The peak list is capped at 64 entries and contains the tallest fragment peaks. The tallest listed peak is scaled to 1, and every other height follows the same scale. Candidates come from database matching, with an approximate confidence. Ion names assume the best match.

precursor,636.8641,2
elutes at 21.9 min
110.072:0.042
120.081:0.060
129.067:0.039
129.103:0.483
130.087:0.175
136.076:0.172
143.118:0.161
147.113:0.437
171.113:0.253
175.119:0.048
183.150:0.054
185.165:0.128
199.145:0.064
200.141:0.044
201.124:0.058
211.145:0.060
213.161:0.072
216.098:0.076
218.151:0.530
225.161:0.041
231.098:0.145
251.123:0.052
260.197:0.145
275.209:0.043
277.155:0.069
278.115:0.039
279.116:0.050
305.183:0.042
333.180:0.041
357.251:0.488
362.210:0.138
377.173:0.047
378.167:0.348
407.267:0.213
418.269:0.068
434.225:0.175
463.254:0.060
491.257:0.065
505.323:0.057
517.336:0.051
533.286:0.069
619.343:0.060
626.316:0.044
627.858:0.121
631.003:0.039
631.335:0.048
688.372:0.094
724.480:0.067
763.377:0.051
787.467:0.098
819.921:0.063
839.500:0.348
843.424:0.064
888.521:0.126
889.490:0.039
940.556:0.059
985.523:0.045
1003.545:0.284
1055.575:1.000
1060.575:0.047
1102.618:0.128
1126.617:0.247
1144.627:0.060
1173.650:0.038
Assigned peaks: 147.113 y1, 305.183 y3, 418.269 y4, 517.336 y5, 787.467 y8, 888.521 y9, 1003.545 y10, 1102.618 y11, 1173.650 y12, 171.113 b2, 1126.617 b12, 129.103 y1-H2O, 130.087 y1-NH3, 143.118 a2, 627.858 prec-H2O^2
Sequence: VAVDTGNVVLGTK [near certain]
Modified residues: none
Formula: C55H97N15O19
Calculated monoisotopic mass: 1271.7085 Da
Precursor error: +4.0 ppm
Matched intensity: 32%
Bonds covered: 9 of 12
Likely co-fragmented peptide: LVLRLEDTDAK, charge 2, m/z 636.86; its peaks: 213.161 b2, 218.151 y2, 333.180 y3, 434.225 y4, 839.500 b7, 1055.575 b9

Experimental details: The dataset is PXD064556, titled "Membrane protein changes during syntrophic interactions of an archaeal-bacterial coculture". Species in the dataset: Nitratidesulfovibrio vulgaris str. Hildenborough and Methanococcus maripaludis S2. Conditions of this sample: treatment: monoculture; material: whole cells; medium: CCMA medium, anaerobic, 37 °C; time: stationary phase. For digestion, trypsin was used. MS instrument: Orbitrap Exploris 480 | fragmentation: HCD.